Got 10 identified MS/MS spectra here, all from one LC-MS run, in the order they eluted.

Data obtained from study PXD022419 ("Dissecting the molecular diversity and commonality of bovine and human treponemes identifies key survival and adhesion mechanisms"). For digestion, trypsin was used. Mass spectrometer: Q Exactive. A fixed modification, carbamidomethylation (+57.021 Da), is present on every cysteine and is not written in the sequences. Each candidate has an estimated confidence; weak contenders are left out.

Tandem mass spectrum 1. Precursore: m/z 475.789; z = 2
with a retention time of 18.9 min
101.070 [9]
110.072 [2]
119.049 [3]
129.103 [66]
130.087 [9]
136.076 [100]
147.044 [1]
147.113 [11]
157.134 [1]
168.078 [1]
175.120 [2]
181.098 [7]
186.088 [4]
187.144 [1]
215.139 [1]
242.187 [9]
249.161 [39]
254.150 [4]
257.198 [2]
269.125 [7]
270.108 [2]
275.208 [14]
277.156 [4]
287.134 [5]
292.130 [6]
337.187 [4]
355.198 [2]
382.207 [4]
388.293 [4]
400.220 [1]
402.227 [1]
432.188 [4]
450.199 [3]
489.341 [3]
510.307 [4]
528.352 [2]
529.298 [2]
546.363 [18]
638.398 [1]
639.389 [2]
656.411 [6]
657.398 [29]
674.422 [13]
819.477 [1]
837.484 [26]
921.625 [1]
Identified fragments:
136.076  imm. Y
129.103  y1-H2O
249.161  a2
657.398  y6-NH3
837.484  y7
546.363  y5
275.208  y2
674.422  y6
147.113  y1
101.070  imm. Q
242.187  LK internal
130.087  y1-NH3
269.125  QGT-H2O internal
292.130  YQ internal
656.411  y6-H2O
287.134  QGT internal
186.088  QG internal
388.293  y3
277.156  b2
450.199  YQGT internal
489.341  y4
257.198  y2-H2O
528.352  y5-H2O
215.139  TL internal
819.477  y7-H2O
187.144  TL-CO internal
400.220  QGTL internal
Possible peptides:
1. IYQGTLKK - firm
Molecular formula: C44H75N11O12
Calculated mass: 949.5597 Da
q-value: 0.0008

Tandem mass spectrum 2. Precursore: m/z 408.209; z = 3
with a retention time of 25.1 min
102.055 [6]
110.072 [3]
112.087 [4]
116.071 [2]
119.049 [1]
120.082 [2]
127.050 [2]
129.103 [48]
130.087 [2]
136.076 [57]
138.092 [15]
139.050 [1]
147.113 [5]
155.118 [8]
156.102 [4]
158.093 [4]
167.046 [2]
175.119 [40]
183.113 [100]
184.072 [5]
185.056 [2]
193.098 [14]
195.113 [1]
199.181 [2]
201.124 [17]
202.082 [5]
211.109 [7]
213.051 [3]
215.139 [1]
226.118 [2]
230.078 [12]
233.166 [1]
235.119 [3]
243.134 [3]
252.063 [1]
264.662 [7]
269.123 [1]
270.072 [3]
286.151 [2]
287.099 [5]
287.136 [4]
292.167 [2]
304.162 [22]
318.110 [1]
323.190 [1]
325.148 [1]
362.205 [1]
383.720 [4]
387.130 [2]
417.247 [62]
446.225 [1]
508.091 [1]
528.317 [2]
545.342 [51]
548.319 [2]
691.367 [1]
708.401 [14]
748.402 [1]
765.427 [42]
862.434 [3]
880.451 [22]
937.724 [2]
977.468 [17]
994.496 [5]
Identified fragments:
417.247  y3
136.076  imm. Y
545.342  y4
765.427  y6
175.119  y1
304.162  y2
880.451  y7
201.124  a2
977.468  y8-NH3
708.401  y5
230.078  ND internal
264.662  y4-NH3++
211.109  b2-H2O
102.055  a1
994.496  y8
202.082  ND-CO internal
287.099  NDG internal
158.093  y1-NH3
287.136  y2-NH3
112.087  imm. R-NH3
243.134  IE internal
528.317  y4-NH3
292.167  YK internal
286.151  y2-H2O
215.139  IE-CO internal
748.402  y6-NH3
325.148  b3-H2O
Possible peptides:
1. EVNDGYKIER - firm
Molecular formula: C52H83N15O19
Calculated mass: 1221.5990 Da
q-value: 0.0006

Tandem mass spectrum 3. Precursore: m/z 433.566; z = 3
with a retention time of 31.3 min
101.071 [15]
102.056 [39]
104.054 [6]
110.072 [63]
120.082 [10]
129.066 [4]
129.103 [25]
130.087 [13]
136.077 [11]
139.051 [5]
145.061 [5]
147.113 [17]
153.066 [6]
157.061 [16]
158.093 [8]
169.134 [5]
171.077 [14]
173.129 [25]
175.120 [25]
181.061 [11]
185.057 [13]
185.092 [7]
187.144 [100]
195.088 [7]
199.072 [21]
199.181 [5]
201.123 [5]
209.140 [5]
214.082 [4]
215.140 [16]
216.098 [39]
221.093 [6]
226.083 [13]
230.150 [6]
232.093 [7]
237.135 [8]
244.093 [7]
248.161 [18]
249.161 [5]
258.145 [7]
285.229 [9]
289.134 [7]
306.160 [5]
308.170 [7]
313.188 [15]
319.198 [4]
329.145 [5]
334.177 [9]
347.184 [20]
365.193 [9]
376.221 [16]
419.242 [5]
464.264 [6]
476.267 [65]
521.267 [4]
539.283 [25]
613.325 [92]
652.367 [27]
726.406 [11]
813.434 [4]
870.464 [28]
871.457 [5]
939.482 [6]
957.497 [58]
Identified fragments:
110.072  imm. H
102.056  imm. E
129.103  y1-H2O
347.184  b3-H2O
147.113  y1
101.071  imm. Q
130.087  y1-NH3
365.193  b3
237.135  b2
258.145  y2-H2O
464.264  b4
104.054  imm. M
209.140  a2
Possible peptides:
1. HVQVAEM[Oxidation]VLEK - good
Molecular formula: C56H95N15O18S
Calculated mass: 1297.6700 Da
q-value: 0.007
Probably co-isolated: NEPSGSLHGIMR [z=3] - y1 175.120, b2 244.093, y2 306.160, y3 419.242, y4 476.267, y5 613.325, y6 726.406, y7 813.434, y8 870.464, y9 957.497

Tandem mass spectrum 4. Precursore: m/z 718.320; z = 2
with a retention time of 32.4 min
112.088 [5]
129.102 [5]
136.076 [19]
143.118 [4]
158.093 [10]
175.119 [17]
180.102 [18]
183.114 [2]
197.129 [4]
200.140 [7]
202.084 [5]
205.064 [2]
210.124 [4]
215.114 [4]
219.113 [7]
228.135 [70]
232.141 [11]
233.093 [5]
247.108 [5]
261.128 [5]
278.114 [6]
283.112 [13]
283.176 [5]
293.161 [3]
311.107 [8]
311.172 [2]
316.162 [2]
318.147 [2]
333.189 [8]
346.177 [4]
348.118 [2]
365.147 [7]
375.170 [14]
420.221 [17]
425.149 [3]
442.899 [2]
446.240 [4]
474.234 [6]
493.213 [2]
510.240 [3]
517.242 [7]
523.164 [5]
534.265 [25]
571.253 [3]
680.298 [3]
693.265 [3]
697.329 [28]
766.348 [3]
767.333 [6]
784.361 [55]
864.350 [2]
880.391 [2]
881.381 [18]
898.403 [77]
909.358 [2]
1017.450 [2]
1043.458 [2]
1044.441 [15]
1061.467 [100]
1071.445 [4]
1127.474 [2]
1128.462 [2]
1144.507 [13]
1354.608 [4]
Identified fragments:
1061.467  y9
898.403  y8
228.135  b3
784.361  y7
697.329  y6
534.265  y5
136.076  imm. Y
881.381  y8-NH3
420.221  y4
175.119  y1
1044.441  y9-NH3
375.170  b4
283.112  M[Oxidation]Y-CO internal
1144.507  y10-CH4SO
232.141  y2
158.093  y1-NH3
333.189  y3
311.107  M[Oxidation]Y internal
517.242  y5-NH3
200.140  a3
365.147  YNS internal
278.114  YN internal
767.333  y7-NH3
474.234  b5-CH4SO
261.128  LM[Oxidation] internal
202.084  NS internal
112.088  imm. R-NH3
215.114  y2-NH3
210.124  b3-H2O
680.298  y6-NH3
766.348  y7-H2O
425.149  M[Oxidation]YN internal
880.391  y8-H2O
1043.458  y9-H2O
318.147  GLM[Oxidation] internal
311.172  b4-CH4SO
316.162  y3-NH3
Possible peptides:
1. GGLM[Oxidation]YNSYNSTGR - firm
Molecular formula: C59H90N18O22S
Calculated mass: 1434.6198 Da
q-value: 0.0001

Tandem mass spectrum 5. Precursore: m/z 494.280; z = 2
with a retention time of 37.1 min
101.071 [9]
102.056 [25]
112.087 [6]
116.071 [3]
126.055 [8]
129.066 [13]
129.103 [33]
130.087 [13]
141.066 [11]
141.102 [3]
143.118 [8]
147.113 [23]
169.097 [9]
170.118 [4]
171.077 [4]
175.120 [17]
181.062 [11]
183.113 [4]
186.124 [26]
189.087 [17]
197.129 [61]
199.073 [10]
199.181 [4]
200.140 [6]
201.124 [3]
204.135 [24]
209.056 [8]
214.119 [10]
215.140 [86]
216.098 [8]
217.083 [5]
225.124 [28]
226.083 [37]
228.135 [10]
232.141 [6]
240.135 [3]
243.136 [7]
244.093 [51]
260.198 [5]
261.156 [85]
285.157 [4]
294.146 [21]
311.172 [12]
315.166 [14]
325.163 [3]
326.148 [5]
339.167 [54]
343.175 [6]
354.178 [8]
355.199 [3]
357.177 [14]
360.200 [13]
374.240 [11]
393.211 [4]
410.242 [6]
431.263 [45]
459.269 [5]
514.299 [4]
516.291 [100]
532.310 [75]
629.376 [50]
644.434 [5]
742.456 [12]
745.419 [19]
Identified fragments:
215.140  a2
261.156  y3
532.310  y6
339.167  b3-H2O
431.263  y5
129.103  y1-H2O
225.124  b2-H2O
186.124  y2-H2O
102.056  a1
204.135  y2
147.113  y1
745.419  y8
315.166  NVT internal
357.177  b3
130.087  y1-NH3
374.240  y4
214.119  NV internal
228.135  LN internal
243.136  b2
200.140  LN-CO internal
514.299  y6-H2O
183.113  VT-H2O internal
285.157  GIGG internal
201.124  VT internal
Possible peptides:
1. ELNVTGIGGK - firm
Molecular formula: C42H74N12O15
Calculated mass: 986.5397 Da
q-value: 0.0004

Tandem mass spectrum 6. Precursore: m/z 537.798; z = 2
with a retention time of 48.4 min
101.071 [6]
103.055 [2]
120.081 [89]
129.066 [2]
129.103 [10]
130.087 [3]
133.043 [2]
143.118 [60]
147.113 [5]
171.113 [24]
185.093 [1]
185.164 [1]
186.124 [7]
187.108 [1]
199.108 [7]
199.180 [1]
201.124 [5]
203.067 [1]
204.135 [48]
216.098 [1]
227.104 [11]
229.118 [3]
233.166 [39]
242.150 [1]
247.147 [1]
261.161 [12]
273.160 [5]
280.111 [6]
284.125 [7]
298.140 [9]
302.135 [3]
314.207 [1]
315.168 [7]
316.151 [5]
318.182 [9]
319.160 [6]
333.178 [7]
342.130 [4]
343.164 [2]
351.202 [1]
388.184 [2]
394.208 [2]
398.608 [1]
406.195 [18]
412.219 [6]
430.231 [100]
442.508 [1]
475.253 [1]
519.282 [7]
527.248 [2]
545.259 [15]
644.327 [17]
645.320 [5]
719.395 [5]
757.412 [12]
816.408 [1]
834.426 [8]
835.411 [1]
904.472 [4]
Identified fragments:
430.231  y4
120.081  imm. F
143.118  a2
204.135  y2
233.166  FI-CO internal
171.113  b2
644.327  y6
545.259  y5
261.161  FI internal
757.412  y7
227.104  PE internal
129.103  y1-H2O
318.182  b3
186.124  y2-H2O
284.125  PEG internal
199.108  PE-CO internal
315.168  y3-H2O
333.178  y3
412.219  y4-H2O
316.151  y3-NH3
147.113  y1
342.130  DPE internal
904.472  y8
130.087  y1-NH3
527.248  y5-H2O
187.108  y2-NH3
247.147  VF internal
475.253  FIVD internal
Possible peptides:
1. AVFIVDPEGK - firm
Molecular formula: C50H79N11O15
Calculated mass: 1073.5757 Da
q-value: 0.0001
Probably co-isolated: GAIDSLISDGK [z=2] - b2 129.066, b3 242.150, y3 319.160, y4 406.195, y5 519.282, y7 719.395, y8 834.426

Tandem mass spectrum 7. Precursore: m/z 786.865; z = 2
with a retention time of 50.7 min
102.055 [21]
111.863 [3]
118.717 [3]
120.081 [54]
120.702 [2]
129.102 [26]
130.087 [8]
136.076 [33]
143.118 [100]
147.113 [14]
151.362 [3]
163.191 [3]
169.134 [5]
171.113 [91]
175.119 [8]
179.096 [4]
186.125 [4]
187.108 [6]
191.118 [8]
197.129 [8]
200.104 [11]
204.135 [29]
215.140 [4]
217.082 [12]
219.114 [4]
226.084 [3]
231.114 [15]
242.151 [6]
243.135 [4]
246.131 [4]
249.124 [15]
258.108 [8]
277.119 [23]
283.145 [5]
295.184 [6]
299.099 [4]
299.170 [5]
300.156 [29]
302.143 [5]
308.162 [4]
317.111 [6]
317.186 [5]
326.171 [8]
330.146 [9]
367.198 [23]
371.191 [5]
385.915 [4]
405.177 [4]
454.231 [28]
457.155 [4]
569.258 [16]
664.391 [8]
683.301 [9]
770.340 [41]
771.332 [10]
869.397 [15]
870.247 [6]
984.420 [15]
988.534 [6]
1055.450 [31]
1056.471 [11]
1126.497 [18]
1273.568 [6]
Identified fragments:
143.118  a2
171.113  b2
120.081  imm. F
770.340  y7
136.076  imm. Y
204.135  y2
300.156  b3
454.231  y4
129.102  y1-H2O
277.119  EF internal
367.198  y3
102.055  imm. E
1126.497  y11
569.258  y5
249.124  EF-CO internal
869.397  y8
984.420  y9
147.113  y1
683.301  y6
258.108  AAD internal
130.087  y1-NH3
191.118  FA-CO internal
317.111  SND internal
1273.568  y12
187.108  y2-NH3
299.099  SND-H2O internal
405.177  FAAD internal
243.135  LE internal
215.140  LE-CO internal
219.114  FA internal
186.125  y2-H2O
Possible peptides:
1. GLEFAADVSNDSYGK - firm
Molecular formula: C68H101N17O26
Calculated mass: 1571.7104 Da
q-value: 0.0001

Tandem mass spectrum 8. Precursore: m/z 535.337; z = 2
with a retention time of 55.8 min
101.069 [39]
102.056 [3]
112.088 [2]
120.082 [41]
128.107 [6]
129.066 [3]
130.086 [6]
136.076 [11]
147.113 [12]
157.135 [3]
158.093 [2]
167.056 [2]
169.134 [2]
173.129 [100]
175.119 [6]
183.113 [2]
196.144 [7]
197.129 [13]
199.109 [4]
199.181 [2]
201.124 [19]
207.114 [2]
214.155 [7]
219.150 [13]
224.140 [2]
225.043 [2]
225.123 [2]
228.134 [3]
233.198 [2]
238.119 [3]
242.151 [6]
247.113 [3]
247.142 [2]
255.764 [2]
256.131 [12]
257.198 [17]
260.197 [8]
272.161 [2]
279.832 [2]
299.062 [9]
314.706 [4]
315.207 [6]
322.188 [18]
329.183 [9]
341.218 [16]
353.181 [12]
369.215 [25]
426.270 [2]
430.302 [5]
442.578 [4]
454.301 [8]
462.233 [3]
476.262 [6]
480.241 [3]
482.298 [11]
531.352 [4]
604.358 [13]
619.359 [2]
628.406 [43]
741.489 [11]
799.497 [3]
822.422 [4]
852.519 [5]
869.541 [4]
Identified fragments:
173.129  a2
628.406  y6
369.215  LPTG internal
201.124  b2
341.218  VQL internal
256.131  PTG internal
147.113  y1
741.489  y7
482.298  PTGLL internal
329.183  b3
260.197  y2
130.086  y1-NH3
430.302  y4
852.519  y8-NH3
869.541  y8
531.352  y5
314.706  y6++
238.119  PTG-H2O internal
272.161  TGL internal
426.270  y8-H2O++
183.113  b2-H2O
Possible peptides:
1. TVQLPTGLLK - firm
Molecular formula: C49H88N12O14
Calculated mass: 1068.6543 Da
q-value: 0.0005

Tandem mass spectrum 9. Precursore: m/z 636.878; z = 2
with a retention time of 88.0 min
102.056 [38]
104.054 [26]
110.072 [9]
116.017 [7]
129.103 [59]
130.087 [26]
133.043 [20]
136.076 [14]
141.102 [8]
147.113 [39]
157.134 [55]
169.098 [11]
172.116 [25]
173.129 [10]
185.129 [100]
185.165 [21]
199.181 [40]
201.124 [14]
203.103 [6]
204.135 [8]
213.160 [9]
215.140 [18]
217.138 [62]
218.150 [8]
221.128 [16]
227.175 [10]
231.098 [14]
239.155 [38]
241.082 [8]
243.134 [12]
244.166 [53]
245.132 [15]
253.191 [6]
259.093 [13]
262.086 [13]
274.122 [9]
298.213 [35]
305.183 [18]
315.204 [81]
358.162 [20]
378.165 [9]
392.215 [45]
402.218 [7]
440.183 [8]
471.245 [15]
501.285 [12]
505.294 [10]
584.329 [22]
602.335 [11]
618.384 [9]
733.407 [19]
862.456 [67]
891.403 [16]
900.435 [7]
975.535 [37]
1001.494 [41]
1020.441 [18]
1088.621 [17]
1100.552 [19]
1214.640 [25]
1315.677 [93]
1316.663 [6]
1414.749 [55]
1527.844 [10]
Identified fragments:
185.129  b2
862.456  y8
129.103  y1-H2O
157.134  a2
392.215  y4
147.113  y1
102.056  imm. E
975.535  y9
298.213  b3
130.087  y1-NH3
358.162  IED internal
733.407  y7
305.183  y3
1088.621  y10
471.245  LIED internal
505.294  y5
618.384  y6
204.135  y2
Possible peptides:
1. IALIEDLISTGK - firm
Molecular formula: C57H101N13O19
Calculated mass: 1271.7337 Da
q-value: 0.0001

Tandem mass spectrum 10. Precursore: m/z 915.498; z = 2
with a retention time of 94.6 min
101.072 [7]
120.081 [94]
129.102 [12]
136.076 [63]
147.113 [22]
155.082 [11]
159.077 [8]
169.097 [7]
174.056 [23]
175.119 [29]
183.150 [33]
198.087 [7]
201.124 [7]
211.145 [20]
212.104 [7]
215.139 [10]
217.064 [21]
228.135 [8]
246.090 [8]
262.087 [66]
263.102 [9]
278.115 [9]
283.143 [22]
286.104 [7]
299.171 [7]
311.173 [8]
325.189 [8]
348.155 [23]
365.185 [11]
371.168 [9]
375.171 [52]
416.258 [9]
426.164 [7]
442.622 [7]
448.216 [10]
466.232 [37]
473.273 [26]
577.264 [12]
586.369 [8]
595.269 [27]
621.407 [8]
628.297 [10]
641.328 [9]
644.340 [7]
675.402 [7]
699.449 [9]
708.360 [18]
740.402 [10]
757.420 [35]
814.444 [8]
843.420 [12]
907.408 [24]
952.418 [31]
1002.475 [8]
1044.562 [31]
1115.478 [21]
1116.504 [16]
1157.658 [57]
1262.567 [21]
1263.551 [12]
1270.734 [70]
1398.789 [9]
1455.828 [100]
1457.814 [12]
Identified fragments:
1455.828  y14
1270.734  y12
262.087  b2
1157.658  y11
375.171  b3
1044.562  y10
175.119  y1
416.258  y4
699.449  y7
1398.789  y13
586.369  y6
311.173  b3-CH4SO
1002.475  b9
198.087  b2-CH4SO
299.171  IGQ internal
101.072  imm. Q
Possible peptides:
1. M[Oxidation]NIGQILESELGLAGLR - firm
Molecular formula: C78H136N22O26S
Calculated mass: 1828.9717 Da
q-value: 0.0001